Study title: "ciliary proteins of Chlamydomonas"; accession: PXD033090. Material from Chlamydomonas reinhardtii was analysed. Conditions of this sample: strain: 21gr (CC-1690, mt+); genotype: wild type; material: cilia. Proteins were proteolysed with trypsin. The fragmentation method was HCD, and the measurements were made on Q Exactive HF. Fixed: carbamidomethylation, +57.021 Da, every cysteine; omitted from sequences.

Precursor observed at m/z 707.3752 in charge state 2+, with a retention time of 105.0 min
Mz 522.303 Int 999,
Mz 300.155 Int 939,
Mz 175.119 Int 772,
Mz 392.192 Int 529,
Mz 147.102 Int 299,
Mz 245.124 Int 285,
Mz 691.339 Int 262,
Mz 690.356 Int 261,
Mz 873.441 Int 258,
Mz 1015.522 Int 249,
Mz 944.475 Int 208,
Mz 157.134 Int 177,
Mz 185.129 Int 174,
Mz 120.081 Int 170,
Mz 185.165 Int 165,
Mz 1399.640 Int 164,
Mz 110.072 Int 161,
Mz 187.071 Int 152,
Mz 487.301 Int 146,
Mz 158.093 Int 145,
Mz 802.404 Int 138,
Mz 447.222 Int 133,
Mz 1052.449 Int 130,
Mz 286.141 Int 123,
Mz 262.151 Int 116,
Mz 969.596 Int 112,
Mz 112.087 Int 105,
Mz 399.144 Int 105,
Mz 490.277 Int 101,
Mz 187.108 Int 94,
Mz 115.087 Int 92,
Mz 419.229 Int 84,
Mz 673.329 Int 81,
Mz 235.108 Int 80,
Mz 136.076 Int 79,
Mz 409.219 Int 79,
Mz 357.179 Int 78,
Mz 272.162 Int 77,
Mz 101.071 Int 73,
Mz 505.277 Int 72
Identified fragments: {"175.119": "y1", "487.301": "y4", "802.404": "y7", "873.441": "y8", "944.475": "y9", "1015.522": "y10", "185.129": "b2", "300.155": "b3", "158.093": "y1-NH3", "157.134": "a2", "272.162": "a3", "286.141": "ADV internal", "357.179": "ADVA internal", "101.071": "Imm-Q", "112.087": "Imm-R-NH3"}
Possible identities:
1. LADVAAAAEDLAQR (0.99)
Calculated mass: 1412.7260 Da; Matched intensity: 43%; Backbone bonds with an ion: 8 of 13; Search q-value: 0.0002; Protein: Cilia- and flagella-associated protein 74 (CFAP74, D4P3R7); Residues: 257-270; Order not fixed by the main ion series: L1-A2, A8-D10, L11-Q13